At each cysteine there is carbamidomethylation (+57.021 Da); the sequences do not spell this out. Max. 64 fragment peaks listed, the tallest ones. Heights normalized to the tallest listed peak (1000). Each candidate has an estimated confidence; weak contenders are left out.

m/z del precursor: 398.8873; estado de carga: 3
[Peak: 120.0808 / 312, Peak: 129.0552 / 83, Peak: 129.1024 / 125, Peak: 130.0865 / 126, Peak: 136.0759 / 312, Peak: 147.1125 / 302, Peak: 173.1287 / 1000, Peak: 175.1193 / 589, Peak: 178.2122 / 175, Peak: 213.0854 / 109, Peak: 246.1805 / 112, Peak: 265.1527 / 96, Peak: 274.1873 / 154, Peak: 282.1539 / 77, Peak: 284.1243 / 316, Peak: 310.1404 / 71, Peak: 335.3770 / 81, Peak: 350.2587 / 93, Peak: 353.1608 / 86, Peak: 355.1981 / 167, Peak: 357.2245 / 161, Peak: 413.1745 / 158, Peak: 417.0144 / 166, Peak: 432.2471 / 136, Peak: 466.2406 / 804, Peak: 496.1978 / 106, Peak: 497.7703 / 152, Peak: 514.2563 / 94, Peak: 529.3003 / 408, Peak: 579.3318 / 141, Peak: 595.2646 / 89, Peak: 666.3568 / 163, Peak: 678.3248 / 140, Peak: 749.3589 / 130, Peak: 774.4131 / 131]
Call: SIRPPDPDAVK, probability 0.99
Molecular formula: C52H87N15O17 | Calculated mass: 1193.6404 Da | Share of listed intensity explained: 55% | Bond coverage: 6 of 10 | From protein: KAT8 regulatory NSL complex subunit 2 (LOC113504278, A0A7E5WPP2) | Order taken from the database: S1-I2, P4-D6, D8-A9
Peaks accounted for: 129.1024 is y1-H2O, 130.0865 is y1-NH3, 147.1125 is y1, 173.1287 is a2, 213.0854 is internal-PD, 246.1805 is y2, 265.1527 is y5^2, 284.1243 is internal-PDA, 310.1404 is internal-PPD, 357.2245 is b3, 432.2471 is y4, 466.2406 is b9-H2O^2, 497.7703 is y9^2, 529.3003 is y5, 666.3568 is b6

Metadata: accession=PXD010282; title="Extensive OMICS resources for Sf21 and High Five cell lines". The study covers Spodoptera frugiperda and Trichoplusia ni. Recorded for this sample: strain: High Five; material: cells; extract: tryptic peptides, high pH reversed-phase prefractionated; method: MaxQuant Andromeda peak list, HCD FTMS. The peptides come from proteins digested with trypsin. These are deconvoluted peaks, so an ion of higher charge, the precursor included, can appear at its 1+ m/z.